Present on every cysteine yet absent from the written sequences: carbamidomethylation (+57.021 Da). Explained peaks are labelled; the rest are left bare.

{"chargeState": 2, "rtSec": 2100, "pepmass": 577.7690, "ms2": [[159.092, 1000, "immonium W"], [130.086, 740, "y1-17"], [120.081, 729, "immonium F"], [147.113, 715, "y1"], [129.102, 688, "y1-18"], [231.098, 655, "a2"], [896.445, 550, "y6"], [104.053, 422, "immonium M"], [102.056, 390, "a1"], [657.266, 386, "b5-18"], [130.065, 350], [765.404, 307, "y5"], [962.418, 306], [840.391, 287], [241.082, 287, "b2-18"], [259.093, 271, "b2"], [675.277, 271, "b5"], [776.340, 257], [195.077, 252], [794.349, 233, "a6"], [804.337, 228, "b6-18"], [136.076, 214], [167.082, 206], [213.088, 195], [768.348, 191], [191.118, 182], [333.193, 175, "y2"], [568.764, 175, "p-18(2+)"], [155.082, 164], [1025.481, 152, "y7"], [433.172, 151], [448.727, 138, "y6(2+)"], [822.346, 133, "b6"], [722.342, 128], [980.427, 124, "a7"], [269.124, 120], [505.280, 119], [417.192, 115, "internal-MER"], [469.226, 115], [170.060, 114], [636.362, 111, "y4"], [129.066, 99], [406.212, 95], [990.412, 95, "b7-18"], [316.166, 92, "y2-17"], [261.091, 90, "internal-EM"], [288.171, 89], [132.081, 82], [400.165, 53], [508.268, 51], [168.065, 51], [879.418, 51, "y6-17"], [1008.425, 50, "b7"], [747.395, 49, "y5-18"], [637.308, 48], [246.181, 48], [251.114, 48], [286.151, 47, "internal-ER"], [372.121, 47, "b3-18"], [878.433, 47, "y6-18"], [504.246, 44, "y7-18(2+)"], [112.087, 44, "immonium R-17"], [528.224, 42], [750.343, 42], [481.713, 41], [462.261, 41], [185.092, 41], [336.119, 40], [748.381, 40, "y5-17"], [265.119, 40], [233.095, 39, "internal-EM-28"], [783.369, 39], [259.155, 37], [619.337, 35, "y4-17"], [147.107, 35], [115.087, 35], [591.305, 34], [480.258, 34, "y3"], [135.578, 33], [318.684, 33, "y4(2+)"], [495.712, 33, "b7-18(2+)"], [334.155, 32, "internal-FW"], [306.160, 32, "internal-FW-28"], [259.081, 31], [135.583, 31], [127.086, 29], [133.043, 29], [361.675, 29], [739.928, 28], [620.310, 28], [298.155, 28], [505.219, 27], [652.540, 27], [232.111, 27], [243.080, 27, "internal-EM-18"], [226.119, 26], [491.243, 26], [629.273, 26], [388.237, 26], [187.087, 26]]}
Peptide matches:
#1 EEMERFWK, probability 0.99
Molecular formula: C52H75N13O15S
Calculated monoisotopic mass: 1153.5226 Da
Precursor mass error: +0.7 ppm
Matched intensity: 67%
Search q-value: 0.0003
Neutral mass: 1153.523 Da
Stretches of unproven order: none
Probable co-eluting peptide: FAPGYDVCVK, charge 2, m/z 578.28; its peaks: y2 246.181, y3 406.212, y4 505.280, y5 620.310, b7 750.343, y6 783.369, y7 840.391

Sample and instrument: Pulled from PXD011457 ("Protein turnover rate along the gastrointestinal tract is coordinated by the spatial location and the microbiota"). The sample under study is from Mus musculus. Sample conditions: fraction: SAX fraction pH 3. Proteins were proteolysed with trypsin. Peptide fragmentation: HCD.